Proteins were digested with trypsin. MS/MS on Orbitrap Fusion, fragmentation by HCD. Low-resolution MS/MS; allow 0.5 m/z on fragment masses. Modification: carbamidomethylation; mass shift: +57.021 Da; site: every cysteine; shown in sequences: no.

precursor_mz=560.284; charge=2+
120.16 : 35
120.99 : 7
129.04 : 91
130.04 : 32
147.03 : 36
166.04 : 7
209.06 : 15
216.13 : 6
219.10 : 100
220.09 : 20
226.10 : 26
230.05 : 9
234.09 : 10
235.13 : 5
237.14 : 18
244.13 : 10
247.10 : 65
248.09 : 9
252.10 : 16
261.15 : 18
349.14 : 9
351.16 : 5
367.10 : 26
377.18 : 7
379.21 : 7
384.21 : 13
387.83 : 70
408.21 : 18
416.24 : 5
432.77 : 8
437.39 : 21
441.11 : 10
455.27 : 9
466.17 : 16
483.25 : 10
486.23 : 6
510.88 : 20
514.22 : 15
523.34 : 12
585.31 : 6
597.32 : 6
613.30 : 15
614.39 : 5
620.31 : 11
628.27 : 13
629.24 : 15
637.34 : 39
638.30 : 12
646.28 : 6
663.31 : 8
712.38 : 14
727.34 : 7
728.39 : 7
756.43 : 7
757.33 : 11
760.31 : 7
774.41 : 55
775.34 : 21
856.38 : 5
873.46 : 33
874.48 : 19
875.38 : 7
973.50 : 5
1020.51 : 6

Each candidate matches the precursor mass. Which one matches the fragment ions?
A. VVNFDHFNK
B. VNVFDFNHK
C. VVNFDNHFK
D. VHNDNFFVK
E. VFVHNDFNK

Candidate E. Count of matched b and y ions: 7 for A, 4 for B, 4 for C, 11 for D and 16 for E.

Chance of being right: 99%
Fragment matches: 120.16 -> Imm-F; 129.04 -> y1-H2O; 147.03 -> y1; 219.10 -> a2; 244.13 -> y2-NH3; 247.10 -> b2; 261.15 -> y2; 387.83 -> y6++; 408.21 -> y3; 437.39 -> y7++; 455.27 -> a4; 483.25 -> b4; 510.88 -> y8++; 523.34 -> y4; 597.32 -> b5; 620.31 -> y5-NH3; 637.34 -> y5; 638.30 -> y5 iso1; 712.38 -> b6; 756.43 -> y6-H2O; 757.33 -> y6-NH3; 774.41 -> y6; 775.34 -> y6 iso1; 856.38 -> y7-NH3; 873.46 -> y7; 874.48 -> y7 iso1; 973.50 -> b8; 1020.51 -> y8